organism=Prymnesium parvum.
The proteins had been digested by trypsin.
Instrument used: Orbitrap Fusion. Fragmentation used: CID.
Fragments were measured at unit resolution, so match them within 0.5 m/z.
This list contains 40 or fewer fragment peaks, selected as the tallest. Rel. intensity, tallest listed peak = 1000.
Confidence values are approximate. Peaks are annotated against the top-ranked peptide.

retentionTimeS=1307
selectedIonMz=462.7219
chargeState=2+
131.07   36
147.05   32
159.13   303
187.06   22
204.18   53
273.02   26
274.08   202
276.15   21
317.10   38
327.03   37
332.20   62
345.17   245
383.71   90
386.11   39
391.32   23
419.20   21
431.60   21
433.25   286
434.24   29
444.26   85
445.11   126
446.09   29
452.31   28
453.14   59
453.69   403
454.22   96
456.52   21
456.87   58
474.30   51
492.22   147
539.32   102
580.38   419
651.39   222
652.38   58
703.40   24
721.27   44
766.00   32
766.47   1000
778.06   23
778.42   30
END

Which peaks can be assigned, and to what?
y1 147.05 | y2 204.18 | y3 332.20 | y4 433.25 | y5 580.38 | y6 651.39 | y7 766.47 | y7^2 383.71 | y8^2 419.20 | b2 159.13 | b3 274.08 | b4 345.17 | b5 492.22 | b7 721.27 | b8 778.42 | y2-NH3 187.06 | b5-H2O 474.30 | b7-H2O 703.40 | a2 131.07 | prec-H2O^2 453.69 | y4 M+1 434.24 | y6 M+1 652.38

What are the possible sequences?
SADAFTQGK
Chance of being right: 0.99